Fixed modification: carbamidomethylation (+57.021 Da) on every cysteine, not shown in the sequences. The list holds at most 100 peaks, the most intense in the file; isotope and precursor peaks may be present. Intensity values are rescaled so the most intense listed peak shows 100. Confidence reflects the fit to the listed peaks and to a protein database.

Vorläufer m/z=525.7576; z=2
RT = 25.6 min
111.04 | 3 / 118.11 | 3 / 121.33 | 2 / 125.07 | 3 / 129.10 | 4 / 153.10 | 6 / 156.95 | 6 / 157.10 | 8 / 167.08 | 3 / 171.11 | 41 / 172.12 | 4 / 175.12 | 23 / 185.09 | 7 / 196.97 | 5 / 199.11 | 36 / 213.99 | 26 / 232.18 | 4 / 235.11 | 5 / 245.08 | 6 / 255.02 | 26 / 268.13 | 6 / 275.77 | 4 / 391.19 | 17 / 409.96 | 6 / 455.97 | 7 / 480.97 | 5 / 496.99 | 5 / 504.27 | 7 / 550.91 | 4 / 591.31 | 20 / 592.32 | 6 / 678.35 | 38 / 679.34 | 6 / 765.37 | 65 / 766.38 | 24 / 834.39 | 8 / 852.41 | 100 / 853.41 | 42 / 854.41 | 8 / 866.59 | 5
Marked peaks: y1 +R (175.12), y3 +SQ(+0.98) (391.19), y4 +L (504.27), y5 +S (591.31), y6 +S (678.35), y7 +S (765.37), y8 +S (852.41), b2 +TP (199.11), y8-H2O (834.39), b3-H2O (268.13), a2 (171.11), PS-CO internal (157.10), PS-H2O internal (167.08), PS internal (185.09), a2 M+1 (172.12), y5 M+1 (592.32), y7 M+1 (766.38), y8 M+1 (853.41), y8 M+2 (854.41)
What it could be:
1. TPSSSSLSQ(+0.98)R | 99%
PTMs: deamidation on Q9 | Theoretical neutral mass: 1049.4989 Da | Source protein: Rac GTPase-activating protein 1 (RACGAP1, Q9H0H5) | Location: 588-597 | Species: Homo sapiens | Order not fixed by the main ion series: T1-P2, S8-Q9

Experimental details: Sample source (organism): Homo sapiens. The digestion used trypsin. Tandem mass spectra were obtained by HCD.